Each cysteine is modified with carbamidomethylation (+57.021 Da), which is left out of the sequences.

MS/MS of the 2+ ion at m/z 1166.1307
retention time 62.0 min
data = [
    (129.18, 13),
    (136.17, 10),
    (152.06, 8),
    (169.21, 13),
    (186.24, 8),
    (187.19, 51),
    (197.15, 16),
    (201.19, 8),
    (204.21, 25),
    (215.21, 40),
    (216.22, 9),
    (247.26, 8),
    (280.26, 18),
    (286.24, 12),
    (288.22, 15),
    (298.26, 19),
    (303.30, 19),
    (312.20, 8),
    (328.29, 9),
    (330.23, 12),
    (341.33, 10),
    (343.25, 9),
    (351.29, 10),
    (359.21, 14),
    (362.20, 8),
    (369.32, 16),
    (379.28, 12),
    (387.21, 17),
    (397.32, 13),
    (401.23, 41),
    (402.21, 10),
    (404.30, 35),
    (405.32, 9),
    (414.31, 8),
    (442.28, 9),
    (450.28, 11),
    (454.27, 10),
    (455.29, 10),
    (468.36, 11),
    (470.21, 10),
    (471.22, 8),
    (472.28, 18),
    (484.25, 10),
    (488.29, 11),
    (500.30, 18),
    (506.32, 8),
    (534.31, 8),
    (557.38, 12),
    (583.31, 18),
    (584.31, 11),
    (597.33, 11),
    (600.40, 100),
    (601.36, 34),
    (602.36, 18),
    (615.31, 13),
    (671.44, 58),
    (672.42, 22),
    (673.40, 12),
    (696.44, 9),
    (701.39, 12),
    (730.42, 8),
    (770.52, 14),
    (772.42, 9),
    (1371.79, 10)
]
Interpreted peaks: y2 = 204.21; y3 = 303.30; y4 = 404.30; y6 = 600.40; y7 = 671.44; y8 = 770.52; y14 = 1371.79; b2 = 215.21; b3 = 328.29; b5 = 500.30; b6 = 615.31; y1-H2O = 129.18; y2-H2O = 186.24; y3-NH3 = 286.24; b2-H2O = 197.15; b6-H2O = 597.33; b7-H2O = 696.44; a2 = 187.19; a5 = 472.28; y4+i = 405.32; y6+i = 601.36; y7+i = 672.42
Suggested sequence: TIIGDDVFVGSDTQLVAPVTVGK
Confidence: almost certain, 99%
Precursor mass error: +4.2 ppm
Share of listed intensity explained: 52%
Bonds covered: 11 of 22
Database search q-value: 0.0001
Residues whose order the peaks leave open: T1-I2, G4-D5, V7-V9, G10-L15, P18-V19, G22-K23

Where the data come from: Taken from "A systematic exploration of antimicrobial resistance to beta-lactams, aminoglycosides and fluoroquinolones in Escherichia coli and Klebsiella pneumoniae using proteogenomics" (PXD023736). organism=Escherichia coli. Conditions of this sample: material: cell pellet; medium: Mueller-Hinton II broth; time: overnight culture. The protease used was trypsin. Fragmentation was carried out by HCD, with Orbitrap Fusion Lumos as the instrument. Fragment m/z values are accurate only to about 0.5.